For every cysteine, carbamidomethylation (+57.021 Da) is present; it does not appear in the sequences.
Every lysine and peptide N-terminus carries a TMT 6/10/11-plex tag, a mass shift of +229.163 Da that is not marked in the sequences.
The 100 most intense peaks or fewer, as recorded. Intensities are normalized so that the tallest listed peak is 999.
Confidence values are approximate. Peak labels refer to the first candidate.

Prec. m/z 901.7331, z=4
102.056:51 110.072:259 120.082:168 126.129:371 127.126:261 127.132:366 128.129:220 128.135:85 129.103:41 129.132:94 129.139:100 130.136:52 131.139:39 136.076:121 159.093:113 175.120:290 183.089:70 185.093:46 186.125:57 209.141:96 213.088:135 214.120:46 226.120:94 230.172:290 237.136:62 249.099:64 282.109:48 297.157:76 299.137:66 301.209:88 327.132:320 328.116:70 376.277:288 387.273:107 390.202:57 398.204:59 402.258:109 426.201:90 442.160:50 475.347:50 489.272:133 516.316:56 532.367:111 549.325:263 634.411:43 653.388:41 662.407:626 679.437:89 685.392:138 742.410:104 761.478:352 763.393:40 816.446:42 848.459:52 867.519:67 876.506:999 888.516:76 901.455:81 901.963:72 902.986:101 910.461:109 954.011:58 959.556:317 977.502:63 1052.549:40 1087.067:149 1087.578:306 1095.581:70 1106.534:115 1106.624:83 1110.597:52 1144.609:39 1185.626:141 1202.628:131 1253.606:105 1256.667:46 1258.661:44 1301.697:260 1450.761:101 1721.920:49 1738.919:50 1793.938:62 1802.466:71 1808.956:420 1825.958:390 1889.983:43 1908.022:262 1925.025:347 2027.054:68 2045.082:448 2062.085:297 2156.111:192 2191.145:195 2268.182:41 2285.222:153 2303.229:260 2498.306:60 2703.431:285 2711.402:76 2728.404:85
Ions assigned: no ion series assigned
Match: unidentified
Precursor neutral mass: 3602.903 Da

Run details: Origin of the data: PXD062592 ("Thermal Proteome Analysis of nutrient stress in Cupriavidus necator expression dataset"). Sample species: Cupriavidus necator H16. Conditions of this sample: strain: H16; material: cells. Proteolytic enzyme: trypsin. Acquisition instrument: Q Exactive. Fragment m/z values are singly charged equivalents where a charge could be assigned, and as recorded otherwise.